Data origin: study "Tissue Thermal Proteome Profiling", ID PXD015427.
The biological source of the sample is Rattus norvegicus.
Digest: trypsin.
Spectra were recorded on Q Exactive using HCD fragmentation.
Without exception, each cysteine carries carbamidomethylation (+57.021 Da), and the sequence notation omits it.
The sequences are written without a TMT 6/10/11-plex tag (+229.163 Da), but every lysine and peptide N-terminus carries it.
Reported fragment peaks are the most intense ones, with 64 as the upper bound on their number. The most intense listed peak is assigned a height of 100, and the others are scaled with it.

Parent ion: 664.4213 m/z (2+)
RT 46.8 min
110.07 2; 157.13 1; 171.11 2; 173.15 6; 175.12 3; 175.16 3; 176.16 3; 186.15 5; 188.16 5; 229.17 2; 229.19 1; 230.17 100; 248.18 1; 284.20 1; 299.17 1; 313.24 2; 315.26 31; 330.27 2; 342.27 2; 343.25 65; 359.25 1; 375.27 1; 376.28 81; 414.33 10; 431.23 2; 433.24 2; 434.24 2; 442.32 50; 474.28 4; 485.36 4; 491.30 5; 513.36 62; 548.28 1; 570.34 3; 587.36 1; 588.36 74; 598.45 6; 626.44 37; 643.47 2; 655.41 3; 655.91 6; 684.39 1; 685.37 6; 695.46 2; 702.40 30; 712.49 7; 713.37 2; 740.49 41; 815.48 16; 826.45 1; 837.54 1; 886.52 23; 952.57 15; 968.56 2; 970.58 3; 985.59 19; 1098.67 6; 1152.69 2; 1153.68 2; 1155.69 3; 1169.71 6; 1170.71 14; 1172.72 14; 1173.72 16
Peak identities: 376.28 is y1 | 491.30 is y2 | 588.36 is y3 | 702.40 is y4 | 815.48 is y5 | 886.52 is y6 | 985.59 is y7 | 343.25 is b1 | 442.32 is b2 | 513.36 is b3 | 626.44 is b4 | 740.49 is b5 | 837.54 is b6 | 952.57 is b7 | 359.25 is y1-NH3 | 474.28 is y2-NH3 | 570.34 is y3-H2O | 684.39 is y4-H2O | 685.37 is y4-NH3 | 968.56 is y7-NH3 | 315.26 is a1 | 414.33 is a2 | 485.36 is a3 | 598.45 is a4 | 712.49 is a5 | 655.41 is p-H2O 2+ | 655.91 is p-NH3 2+ | 171.11 is int. VA | 284.20 is int. VAL | 299.17 is int. ALN | 230.17 is tag ion
Likeliest peptide: LVALNPDK (99%)
Molecular formula: C55[13C]8H108N12[15N]2O16
Calculated mass: 1326.8277 Da
Error: +0.3 ppm
Explained intensity: 86%
Protein's organism: Rattus norvegicus
Order not fixed by the main ion series: none